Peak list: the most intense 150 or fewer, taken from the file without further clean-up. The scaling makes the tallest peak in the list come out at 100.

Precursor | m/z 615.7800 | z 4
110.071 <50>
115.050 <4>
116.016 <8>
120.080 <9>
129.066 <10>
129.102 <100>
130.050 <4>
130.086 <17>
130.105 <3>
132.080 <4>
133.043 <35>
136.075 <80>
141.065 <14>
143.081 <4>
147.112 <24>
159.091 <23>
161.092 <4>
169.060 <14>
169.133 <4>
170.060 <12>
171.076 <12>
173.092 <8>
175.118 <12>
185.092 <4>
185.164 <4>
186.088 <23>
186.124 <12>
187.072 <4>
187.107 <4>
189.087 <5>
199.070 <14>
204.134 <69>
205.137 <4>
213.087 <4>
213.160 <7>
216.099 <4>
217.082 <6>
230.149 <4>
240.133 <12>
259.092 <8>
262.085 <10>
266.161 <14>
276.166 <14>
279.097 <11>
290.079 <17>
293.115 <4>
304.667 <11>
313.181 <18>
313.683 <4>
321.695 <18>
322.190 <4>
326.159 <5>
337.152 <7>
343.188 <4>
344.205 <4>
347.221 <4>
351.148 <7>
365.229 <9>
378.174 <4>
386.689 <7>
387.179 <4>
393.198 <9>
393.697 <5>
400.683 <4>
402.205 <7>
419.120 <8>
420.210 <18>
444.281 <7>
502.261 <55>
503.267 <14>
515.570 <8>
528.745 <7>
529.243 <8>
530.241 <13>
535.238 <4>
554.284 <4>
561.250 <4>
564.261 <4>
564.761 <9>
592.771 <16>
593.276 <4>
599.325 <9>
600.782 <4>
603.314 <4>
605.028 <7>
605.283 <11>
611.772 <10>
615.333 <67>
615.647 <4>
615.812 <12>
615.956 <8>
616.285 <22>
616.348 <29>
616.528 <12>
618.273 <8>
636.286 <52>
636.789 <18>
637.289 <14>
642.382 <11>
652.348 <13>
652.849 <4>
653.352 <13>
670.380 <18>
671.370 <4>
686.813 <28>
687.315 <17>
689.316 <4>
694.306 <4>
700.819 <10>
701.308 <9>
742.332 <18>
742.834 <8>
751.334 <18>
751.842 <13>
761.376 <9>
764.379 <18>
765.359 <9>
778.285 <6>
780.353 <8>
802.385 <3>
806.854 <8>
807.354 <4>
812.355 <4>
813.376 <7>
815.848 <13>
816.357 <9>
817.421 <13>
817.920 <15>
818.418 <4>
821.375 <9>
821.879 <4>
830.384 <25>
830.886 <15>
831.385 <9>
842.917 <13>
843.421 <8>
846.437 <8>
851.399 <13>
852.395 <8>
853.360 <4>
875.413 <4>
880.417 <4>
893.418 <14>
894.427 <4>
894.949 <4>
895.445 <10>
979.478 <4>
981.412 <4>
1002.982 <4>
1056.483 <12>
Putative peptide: (+43.01)-WRKGVC(+57.02)EETSGAYEKTDTDGK (confidence 90%)
Chemical formula: C102H158N30O39S | Calculated mass: 2459.1023 Da | Backbone bonds with an ion: 14 of 20 | From protein: Protein AMBP (AMBP, P02760) | Residues: 86-106 | Organism: Homo sapiens | Order not fixed by the main ion series: W1-V5, T9-S10, T18-D19
What each peak is: 147.112 (y_1), 204.134 (y_2), 420.210 (y_4), 535.238 (y_5), 636.286 (y_6), 764.379 (y_7), 893.418 (y_8), 1056.483 (y_9), 528.745 (y_9++), 564.261 (y_10++), 592.771 (y_11++), 686.813 (y_13++), 751.334 (y_14++), 815.848 (y_15++), 670.380 (b_5), 129.102 (y_1-H2O), 130.086 (y_1-NH3), 186.124 (y_2-H2O), 187.107 (y_2-NH3), 402.205 (y_4-H2O), 618.273 (y_6-H2O), 875.413 (y_8-H2O), 742.332 (y_14-H2O++), 806.854 (y_15-H2O++), 554.284 (b_4-NH3), 653.352 (b_5-NH3), 813.376 (b_6-NH3), 694.306 (b_12-NH3++), 642.382 (a_5), 216.099 (internal SGA), 419.120 (internal C(+57.02)EE), 133.043 (immonium C(cam)), 136.075 (immonium Y), 159.091 (immonium W), 130.105 (y_1-H2O M+1), 205.137 (y_2 M+1), 529.243 (y_9++ M+1), 593.276 (y_11++ M+1), 637.289 (y_6 M+1), 687.315 (y_13++ M+1), 742.834 (y_14-H2O++ M+1), 751.842 (y_14++ M+1), 807.354 (y_15-H2O++ M+1), 894.427 (y_8 M+1)

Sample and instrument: The biological material was derived from Homo sapiens. Recorded for this sample: material: urine; clinical group: healthy; extract: protein fraction (ultrafiltration retentate, digested); fraction: fraction 7-9; method: LC-MS/MS, Q Exactive. MS2 fragmentation method: HCD.